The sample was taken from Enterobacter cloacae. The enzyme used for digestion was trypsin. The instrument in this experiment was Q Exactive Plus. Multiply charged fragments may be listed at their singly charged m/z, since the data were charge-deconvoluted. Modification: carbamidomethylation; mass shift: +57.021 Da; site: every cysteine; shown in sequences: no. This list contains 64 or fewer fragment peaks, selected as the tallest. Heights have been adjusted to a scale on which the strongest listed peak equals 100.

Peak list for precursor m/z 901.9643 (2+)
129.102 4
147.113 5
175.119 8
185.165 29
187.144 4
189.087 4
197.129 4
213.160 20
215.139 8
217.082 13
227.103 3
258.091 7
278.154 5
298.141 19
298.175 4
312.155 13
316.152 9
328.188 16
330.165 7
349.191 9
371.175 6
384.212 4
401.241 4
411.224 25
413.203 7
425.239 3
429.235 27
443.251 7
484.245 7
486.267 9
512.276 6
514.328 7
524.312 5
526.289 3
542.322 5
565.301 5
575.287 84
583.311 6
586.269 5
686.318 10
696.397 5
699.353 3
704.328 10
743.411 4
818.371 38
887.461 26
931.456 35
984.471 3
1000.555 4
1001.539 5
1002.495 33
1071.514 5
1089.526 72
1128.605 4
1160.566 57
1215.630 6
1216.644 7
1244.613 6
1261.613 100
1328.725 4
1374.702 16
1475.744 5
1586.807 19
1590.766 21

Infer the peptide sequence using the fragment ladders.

The precursor is at m/z 901.9643, its charge is 2+, and its neutral mass is 1801.914 Da.

The y ladder begins at 19.018 (water plus a proton) and is read from the C-terminus:
y1 147.113: +128.095 = K
y2 278.154: +131.041 = M
y3 349.191: +71.037 = A
y5 575.287: +226.096 = a mass that would fit E + P
y6 704.328: +129.041 = E
y7 818.371: +114.043 = N
y8 931.456: +113.085 = L/I
y9 1002.495: +71.039 = A
y10 1089.526: +87.031 = S
y11 1160.566: +71.040 = A
y12 1261.613: +101.047 = T
y13 1374.702: +113.089 = L/I
y14 1475.744: +101.042 = T
y15 1590.766: +115.022 = D
From the last y ion up to MH+: 212.16 = a mass that would fit L/I + V

b-ion ladder, read starting at the N-terminus, from a single proton (1.007):
b2 213.160: +212.153 = a mass that would fit L/I + V
b3 328.188: +115.028 = D
b4 429.235: +101.047 = T
b5 542.322: +113.087 = L/I

Reading, N- to C-terminus: <gap 212.153>DTLTASALNE<gap 226.096>AMK (unresolved stretches are given as masses). L = Leu or Ile.

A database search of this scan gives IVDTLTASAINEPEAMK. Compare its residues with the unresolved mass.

Gap 212.153 -> IV (212.152)
Gap 226.096 -> PE (226.095)
Peptide mass: 1801.913 Da (calculated).

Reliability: 99%
Fragment assignments:
- 147.113: y_1+
- 278.154: y_2+
- 349.191: y_3+
- 575.287: y_5+
- 704.328: y_6+
- 818.371: y_7+
- 931.456: y_8+
- 1002.495: y_9+
- 1089.526: y_10+
- 1160.566: y_11+
- 1261.613: y_12+
- 1374.702: y_13+
- 1475.744: y_14+
- 1590.766: y_15+
- 213.160: b_2+
- 328.188: b_3+
- 429.235: b_4+
- 542.322: b_5+
- 129.102: y_1-H2O+
- 686.318: y_6-H2O+
- 1071.514: y_10-H2O+
- 411.224: b_4-H2O+
- 524.312: b_5-H2O+
- 696.397: b_7-H2O+
- 185.165: a_2+
- 401.241: a_4+
- 514.328: a_5+
- 187.144: internal TL-CO
- 189.087: internal DT-CO
- 197.129: internal TL-H2O
- 215.139: internal TL
- 217.082: internal DT
- 227.103: internal EP
- 298.141: internal PEA
- 312.155: internal DTL-H2O
- 316.152: internal VDT
- 330.165: internal DTL